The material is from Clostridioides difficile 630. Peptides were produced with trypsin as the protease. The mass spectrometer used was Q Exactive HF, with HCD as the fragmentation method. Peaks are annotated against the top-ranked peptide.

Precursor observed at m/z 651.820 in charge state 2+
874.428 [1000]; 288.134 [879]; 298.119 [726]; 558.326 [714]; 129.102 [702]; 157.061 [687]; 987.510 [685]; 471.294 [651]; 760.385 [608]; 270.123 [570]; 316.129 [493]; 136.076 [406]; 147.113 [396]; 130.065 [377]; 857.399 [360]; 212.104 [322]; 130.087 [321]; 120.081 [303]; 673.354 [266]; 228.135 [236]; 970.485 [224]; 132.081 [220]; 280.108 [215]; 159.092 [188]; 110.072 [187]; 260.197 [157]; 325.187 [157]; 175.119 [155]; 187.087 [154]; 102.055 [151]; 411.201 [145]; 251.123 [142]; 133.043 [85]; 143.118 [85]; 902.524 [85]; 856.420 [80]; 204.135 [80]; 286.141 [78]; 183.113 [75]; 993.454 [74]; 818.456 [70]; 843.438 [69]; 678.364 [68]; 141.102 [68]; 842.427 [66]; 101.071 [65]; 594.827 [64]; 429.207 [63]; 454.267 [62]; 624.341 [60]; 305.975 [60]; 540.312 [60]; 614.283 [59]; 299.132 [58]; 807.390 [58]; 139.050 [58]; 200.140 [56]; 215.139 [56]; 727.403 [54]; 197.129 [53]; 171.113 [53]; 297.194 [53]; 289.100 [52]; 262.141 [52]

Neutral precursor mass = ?
The expression (m/z − 1.00728) × 2 evaluates to 1301.625 Da.

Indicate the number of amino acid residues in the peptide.
A total of 11 residues.

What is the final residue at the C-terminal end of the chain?
K (lysine).

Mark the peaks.
147.113  y1
260.197  y2
471.294  y4
558.326  y5
673.354  y6
760.385  y7
874.428  y8
987.510  y9
316.129  b2
129.102  y1-H2O
130.087  y1-NH3
454.267  y4-NH3
540.312  y5-H2O
856.420  y8-H2O
857.399  y8-NH3
970.485  y9-NH3
298.119  b2-H2O
411.201  b3-H2O
102.055  a1
288.134  a2
200.140  int(LN-CO)
212.104  int(PN)
228.135  int(LN)
325.187  int(PNI)
159.092  W immonium

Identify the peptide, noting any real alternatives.
EWLNSDSPNIK (0.99)